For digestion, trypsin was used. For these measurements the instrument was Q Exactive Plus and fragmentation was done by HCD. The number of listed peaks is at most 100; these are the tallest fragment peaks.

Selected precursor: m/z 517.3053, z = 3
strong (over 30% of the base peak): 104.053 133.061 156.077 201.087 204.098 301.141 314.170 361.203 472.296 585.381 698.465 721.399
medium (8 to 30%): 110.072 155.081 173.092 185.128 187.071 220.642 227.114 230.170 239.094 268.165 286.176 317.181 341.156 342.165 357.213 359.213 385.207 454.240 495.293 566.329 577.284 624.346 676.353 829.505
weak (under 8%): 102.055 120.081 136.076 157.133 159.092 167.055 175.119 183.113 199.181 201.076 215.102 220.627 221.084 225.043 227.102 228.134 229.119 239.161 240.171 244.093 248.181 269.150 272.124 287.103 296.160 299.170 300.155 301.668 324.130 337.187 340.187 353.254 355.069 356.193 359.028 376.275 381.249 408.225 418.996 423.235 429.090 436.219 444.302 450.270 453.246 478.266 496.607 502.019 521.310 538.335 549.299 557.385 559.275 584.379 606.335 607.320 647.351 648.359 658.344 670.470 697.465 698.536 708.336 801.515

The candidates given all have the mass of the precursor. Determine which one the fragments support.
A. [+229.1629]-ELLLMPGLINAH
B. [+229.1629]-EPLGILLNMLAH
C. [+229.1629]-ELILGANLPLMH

A, sequence [+229.1629]-ELLLMPGLINAH.

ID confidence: secure
Annotation: 102.055: immonium E | 104.053: immonium M | 110.072: immonium H | 155.081: internal-PG | 156.077: y1 | 227.114: y2 | 228.134: internal-IN | 230.170: cleaved tag | 268.165: internal-PGL | 299.170: internal-INA | 324.130: y3-NH3 | 341.156: y3 | 359.213: b1 | 361.203: y7 2+ | 381.249: internal-PGLI | 444.302: a2 | 454.240: y4 | 472.296: b2 | 495.293: internal-PGLIN | 557.385: a3 | 566.329: internal-PGLINA | 585.381: b3 | 607.320: y6-NH3 | 624.346: y6 | 670.470: a4 | 698.465: b4 | 721.399: y7 | 801.515: a5 | 829.505: b5